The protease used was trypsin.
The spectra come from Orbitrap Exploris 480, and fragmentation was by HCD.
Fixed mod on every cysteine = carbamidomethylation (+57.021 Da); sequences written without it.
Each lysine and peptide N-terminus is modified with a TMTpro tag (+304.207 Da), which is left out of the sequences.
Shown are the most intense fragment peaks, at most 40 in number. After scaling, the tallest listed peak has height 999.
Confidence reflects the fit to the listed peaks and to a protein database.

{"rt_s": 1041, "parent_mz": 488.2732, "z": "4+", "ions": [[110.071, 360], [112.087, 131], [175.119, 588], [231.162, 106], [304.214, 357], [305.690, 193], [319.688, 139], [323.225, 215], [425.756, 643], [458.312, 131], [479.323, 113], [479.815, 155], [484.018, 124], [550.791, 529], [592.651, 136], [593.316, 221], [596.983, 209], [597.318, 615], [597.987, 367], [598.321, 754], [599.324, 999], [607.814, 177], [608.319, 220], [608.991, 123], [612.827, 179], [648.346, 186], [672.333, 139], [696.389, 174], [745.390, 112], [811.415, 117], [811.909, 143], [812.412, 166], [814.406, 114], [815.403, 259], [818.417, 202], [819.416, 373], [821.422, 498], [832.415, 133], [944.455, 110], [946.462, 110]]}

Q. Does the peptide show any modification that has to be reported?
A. No, nothing to report.

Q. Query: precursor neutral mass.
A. The calculation (m/z − 1.00728) × 4 returns 1949.064 Da.

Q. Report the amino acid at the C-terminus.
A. Arginine (R)

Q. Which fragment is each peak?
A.
- 175.119: y1
- 304.214: y2^2+
- 425.756: y4^2+
- 612.827: y8^2+
- 648.346: y9^2+
- 745.390: y11^2+
- 231.162: b1^2+
- 550.791: b8^2+
- 607.814: b9^2+
- 672.333: b10^2+
- 319.688: b3-NH3^2+
- 484.018: precursor-NH3^4+
- 110.071: immonium H
- 112.087: immonium R-NH3
- 608.319: b9^2+ M+1

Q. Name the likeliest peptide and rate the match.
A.
* RGHAGTTDNEKR | 99%

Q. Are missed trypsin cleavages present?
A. The peptide has 2, after R1 and K11.

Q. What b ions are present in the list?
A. b1, b8, b9 and b10.